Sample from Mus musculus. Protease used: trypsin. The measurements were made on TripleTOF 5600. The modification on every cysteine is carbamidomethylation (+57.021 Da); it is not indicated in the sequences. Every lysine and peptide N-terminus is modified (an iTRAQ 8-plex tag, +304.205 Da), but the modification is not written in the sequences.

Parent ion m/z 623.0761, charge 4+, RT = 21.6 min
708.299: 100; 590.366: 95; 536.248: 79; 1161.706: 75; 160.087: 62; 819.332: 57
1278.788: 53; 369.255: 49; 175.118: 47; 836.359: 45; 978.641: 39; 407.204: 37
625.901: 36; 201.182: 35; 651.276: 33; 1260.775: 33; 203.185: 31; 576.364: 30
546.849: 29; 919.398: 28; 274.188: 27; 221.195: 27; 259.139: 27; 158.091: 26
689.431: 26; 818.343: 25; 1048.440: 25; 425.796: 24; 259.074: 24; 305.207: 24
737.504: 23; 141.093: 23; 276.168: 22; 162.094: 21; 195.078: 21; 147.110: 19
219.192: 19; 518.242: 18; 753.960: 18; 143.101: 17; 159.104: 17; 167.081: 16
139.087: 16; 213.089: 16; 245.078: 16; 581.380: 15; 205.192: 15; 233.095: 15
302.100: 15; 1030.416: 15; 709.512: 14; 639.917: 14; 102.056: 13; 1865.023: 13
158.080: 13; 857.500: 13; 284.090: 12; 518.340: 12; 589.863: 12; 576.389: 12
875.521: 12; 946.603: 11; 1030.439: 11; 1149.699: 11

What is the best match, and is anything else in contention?
#1 KIQGGSVVEM[+15.9949]QGDEMTR | secure

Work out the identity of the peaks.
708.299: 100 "y6"; 590.366: 95 "b6^2"; 536.248: 79 "y4"; 1161.706: 75 "b6-H2O"; 160.087: 62 "none"; 819.332: 57 "y7-NH3"
1278.788: 53 "b7"; 369.255: 49 "b1^2"; 175.118: 47 "y1"; 836.359: 45 "y7"; 978.641: 39 "b3"; 407.204: 37 "y3"
625.901: 36 "none"; 201.182: 35 "none"; 651.276: 33 "y5"; 1260.775: 33 "b7-H2O"; 203.185: 31 "none"; 576.364: 30 "none"
546.849: 29 "b5^2"; 919.398: 28 "none"; 274.188: 27 "none"; 221.195: 27 "none"; 259.139: 27 "y2-NH3"; 158.091: 26 "y1-NH3"
689.431: 26 "b8^2"; 818.343: 25 "y7-H2O"; 1048.440: 25 "none"; 425.796: 24 "b2^2"; 259.074: 24 "none"; 305.207: 24 "none"
737.504: 23 "b1"; 141.093: 23 "none"; 276.168: 22 "y2"; 162.094: 21 "none"; 195.078: 21 "none"; 147.110: 19 "none"
219.192: 19 "none"; 518.242: 18 "y4-H2O"; 753.960: 18 "b9^2"; 143.101: 17 "none"; 159.104: 17 "none"; 167.081: 16 "none"
139.087: 16 "none"; 213.089: 16 "none"; 245.078: 16 "none"; 581.380: 15 "none"; 205.192: 15 "none"; 233.095: 15 "internal MT"
302.100: 15 "none"; 1030.416: 15 "none"; 709.512: 14 "a1"; 639.917: 14 "none"; 102.056: 13 "none"; 1865.023: 13 "none"
158.080: 13 "none"; 857.500: 13 "none"; 284.090: 12 "none"; 518.340: 12 "b4^2"; 589.863: 12 "none"; 576.389: 12 "none"
875.521: 12 "none"; 946.603: 11 "none"; 1030.439: 11 "none"; 1149.699: 11 "none"

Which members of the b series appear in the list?
b1, b2, b3, b4, b5, b6, b7, b8 and b9.